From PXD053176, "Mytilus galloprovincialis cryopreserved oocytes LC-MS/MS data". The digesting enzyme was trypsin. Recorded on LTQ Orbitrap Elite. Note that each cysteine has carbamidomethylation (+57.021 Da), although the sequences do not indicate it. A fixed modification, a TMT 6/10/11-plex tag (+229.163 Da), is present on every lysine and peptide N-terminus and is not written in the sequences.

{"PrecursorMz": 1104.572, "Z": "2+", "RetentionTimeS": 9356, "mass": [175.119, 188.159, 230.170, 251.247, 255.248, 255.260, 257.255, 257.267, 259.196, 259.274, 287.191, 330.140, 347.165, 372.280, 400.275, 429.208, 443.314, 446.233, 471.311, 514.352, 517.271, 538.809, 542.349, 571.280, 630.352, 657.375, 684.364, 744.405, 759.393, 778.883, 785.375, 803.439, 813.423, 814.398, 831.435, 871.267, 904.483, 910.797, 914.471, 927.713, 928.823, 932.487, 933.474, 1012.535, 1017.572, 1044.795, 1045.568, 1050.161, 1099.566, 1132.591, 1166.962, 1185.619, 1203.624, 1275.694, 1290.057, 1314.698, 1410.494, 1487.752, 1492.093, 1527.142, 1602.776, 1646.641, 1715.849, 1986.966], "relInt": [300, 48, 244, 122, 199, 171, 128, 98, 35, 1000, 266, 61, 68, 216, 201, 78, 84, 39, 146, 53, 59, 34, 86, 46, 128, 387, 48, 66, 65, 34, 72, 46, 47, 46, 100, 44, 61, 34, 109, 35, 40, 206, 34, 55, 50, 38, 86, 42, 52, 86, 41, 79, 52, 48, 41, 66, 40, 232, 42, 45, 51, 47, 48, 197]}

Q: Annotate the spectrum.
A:
175.119 → y1+
347.165 → y3+
446.233 → y4+
517.271 → y5+
630.352 → y6+
759.393 → y7+
287.191 → b1+
400.275 → b2+
471.311 → b3+
542.349 → b4+
657.375 → b5+
744.405 → b6+
831.435 → b7+
932.487 → b8+
1045.568 → b9+
1132.591 → b10+
1203.624 → b11+
330.140 → y3-NH3+
429.208 → y4-NH3+
1012.535 → y10-CH4SO+
1099.566 → y11-CH4SO+
813.423 → b7-H2O+
914.471 → b8-H2O+
1185.619 → b11-H2O+
259.196 → a1+
372.280 → a2+
443.314 → a3+
514.352 → a4+
803.439 → a7+
904.483 → a8+
1017.572 → a9+
230.170 → whole tag

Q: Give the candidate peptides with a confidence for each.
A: {"GLAADSSTISAVM[+15.9949]ELAVGDR": "secure, 99%"}

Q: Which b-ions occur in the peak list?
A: b1, b2, b3, b4, b5, b6, b7, b8, b9, b10 and b11.